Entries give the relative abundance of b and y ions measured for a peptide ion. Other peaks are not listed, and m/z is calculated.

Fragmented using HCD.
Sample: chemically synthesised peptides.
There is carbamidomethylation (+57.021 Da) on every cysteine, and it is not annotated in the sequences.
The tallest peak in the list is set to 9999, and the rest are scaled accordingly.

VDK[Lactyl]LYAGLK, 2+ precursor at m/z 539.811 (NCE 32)
147.113,"5458" [y1]
215.103,"2859" [b2]
260.197,"660" [y2]
276.163,"104" [y5++]
317.218,"3852" [y3]
388.255,"4682" [y4]
415.219,"6103" [b3]
432.763,"1411" [y7++]
490.277,"2340" [y8++]
528.303,"334" [b4]
551.319,"8622" [y5]
664.403,"9945" [y6]
691.366,"56" [b5]
819.425,"231" [b7]
864.519,"6489" [y7]
932.509,"129" [b8]
979.546,"9999" [y8]

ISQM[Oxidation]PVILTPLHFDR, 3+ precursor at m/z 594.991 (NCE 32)
175.119,"4841" [y1]
201.123,"3640" [b2]
219.111,"171" [y3++]
287.640,"1046" [y4++]
290.146,"1972" [y2]
329.182,"1088" [b3]
437.214,"1089" [y3]
443.233,"993" [y7++]
476.217,"471" [b4]
499.775,"615" [y8++]
556.317,"1354" [y9++]
574.273,"1080" [y4]
654.377,"1337" [y11++]
672.339,"426" [b6]
727.895,"701" [y12++]
747.413,"275" [b13++]
784.410,"2995" [y6]
785.423,"2173" [b7]
885.458,"2095" [y7]
898.507,"9999" [b8]
998.542,"1075" [y8]
999.554,"882" [b9]
1111.626,"1095" [y9]
1210.694,"108" [y10]
1307.747,"427" [y11]

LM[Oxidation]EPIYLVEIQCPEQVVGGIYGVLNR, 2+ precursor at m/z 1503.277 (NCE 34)
175.119,"3469" [y1]
261.127,"3523" [b2]
289.162,"1977" [y2]
390.169,"3049" [b3]
402.246,"3252" [y3]
558.336,"2715" [y5]
600.306,"2274" [b5]
721.399,"4882" [y6]
763.370,"3838" [b6]
876.454,"3479" [b7]
948.526,"5473" [y9]
1047.595,"4934" [y10]
1146.663,"2680" [y11]
1500.817,"9999" [y14]

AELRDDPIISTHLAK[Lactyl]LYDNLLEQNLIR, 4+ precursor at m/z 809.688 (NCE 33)
175.119,"2632" [y1]
201.087,"162" [b2]
288.203,"1738" [y2]
322.198,"164" [y5++]
350.667,"116" [b6++]
399.193,"346" [b7++]
401.287,"705" [y3]
443.261,"232" [y7++]
455.735,"150" [b8++]
470.272,"88" [b4]
512.277,"399" [b9++]
515.330,"1865" [y4]
578.312,"235" [b15+++]
585.299,"446" [b5]
643.389,"4331" [y5]
674.846,"1510" [b12++]
700.326,"3908" [b6]
731.388,"2466" [b13++]
746.718,"147" [b19+++]
766.907,"4465" [b14++]
772.431,"9999" [y6]
784.413,"903" [b20+++]
797.379,"532" [b7]
866.965,"8222" [b15++]
885.515,"9296" [y7]
910.463,"1618" [b8]
923.507,"3867" [b16++]
998.599,"1020" [y8]
1005.039,"1146" [b17++]
1023.547,"1260" [b9]
1062.552,"2346" [b18++]
1110.579,"806" [b10]
1112.642,"803" [y9]
1119.574,"3249" [b19++]
1176.116,"816" [b20++]
1211.627,"1234" [b11]
1227.669,"758" [y10]
1232.658,"157" [b21++]
1297.179,"132" [b22++]
1348.686,"572" [b12]
1390.733,"172" [y11]
1461.770,"404" [b13]
1532.807,"345" [b14]
1732.923,"113" [b15]

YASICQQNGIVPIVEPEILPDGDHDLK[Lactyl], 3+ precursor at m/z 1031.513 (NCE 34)
110.071,"6733" [y1++]
235.108,"9999" [b2]
322.140,"9257" [b3]
435.224,"1783" [b4]
595.254,"1670" [b5]
929.975,"2546" [y16++]
1022.436,"4316" [b9]
1549.738,"7441" [y13]
1648.807,"6152" [y14]
1858.943,"8080" [y16]

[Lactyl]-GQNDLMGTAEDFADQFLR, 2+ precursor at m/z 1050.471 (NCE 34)
130.050,"1400" [b1]
175.119,"1600" [y1]
258.108,"4567" [b2]
288.203,"651" [y2]
372.151,"1076" [b3]
435.271,"895" [y3]
487.178,"9999" [b4]
563.330,"3762" [y4]
600.262,"2146" [b5]
678.357,"1080" [y5]
731.303,"347" [b6]
749.394,"1025" [y6]
788.324,"108" [b7]
896.462,"3000" [y7]
1011.489,"1553" [y8]
1140.532,"1730" [y9]
1211.569,"2534" [y10]
1312.617,"1222" [y11]
1369.638,"5620" [y12]
1500.679,"2622" [y13]
1613.763,"494" [y14]
1728.790,"168" [y15]